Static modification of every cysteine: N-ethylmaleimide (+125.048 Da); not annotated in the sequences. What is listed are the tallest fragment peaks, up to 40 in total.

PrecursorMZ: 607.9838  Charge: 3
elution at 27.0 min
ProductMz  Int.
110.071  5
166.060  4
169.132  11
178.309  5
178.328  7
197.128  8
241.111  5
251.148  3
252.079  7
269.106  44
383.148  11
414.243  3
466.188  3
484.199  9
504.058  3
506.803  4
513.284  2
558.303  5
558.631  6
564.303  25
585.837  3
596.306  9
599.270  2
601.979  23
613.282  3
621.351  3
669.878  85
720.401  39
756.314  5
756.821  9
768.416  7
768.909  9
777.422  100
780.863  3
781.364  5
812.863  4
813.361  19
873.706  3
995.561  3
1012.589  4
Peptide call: MHNTPASAPVTSTVRPR 0.90
Modified residues: none
Mass error: -1.1 ppm
Intensity explained: 79%
Bonds covered: 7 of 16
Measured neutral mass: 1820.930 Da
Order not fixed by the main ion series: S7-A8, P9-R17
Labelled peaks: {"110.071": "imm. H", "169.132": "int(PV-28)", "197.128": "int(PV)", "241.111": "a2", "269.106": "b2", "383.148": "b3", "466.188": "b4-18", "484.199": "b4", "506.803": "y9^2+", "564.303": "y16^3+", "585.837": "y11^2+", "601.979": "prec-18^3+", "621.351": "y12^2+", "669.878": "y13^2+", "720.401": "y14^2+", "768.416": "y15-18^2+", "768.909": "y15-17^2+", "777.422": "y15^2+", "995.561": "y9-17", "1012.589": "y9"}

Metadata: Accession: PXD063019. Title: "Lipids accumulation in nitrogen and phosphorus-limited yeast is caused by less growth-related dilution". Organisms in this study: Yarrowia lipolytica and Rhodotorula toruloides. The sample: strain: IFO0880; material: cells; method: label-free data-dependent acquisition, Orbitrap Fusion Lumos. Proteolysis: trypsin. The method of fragmentation was HCD.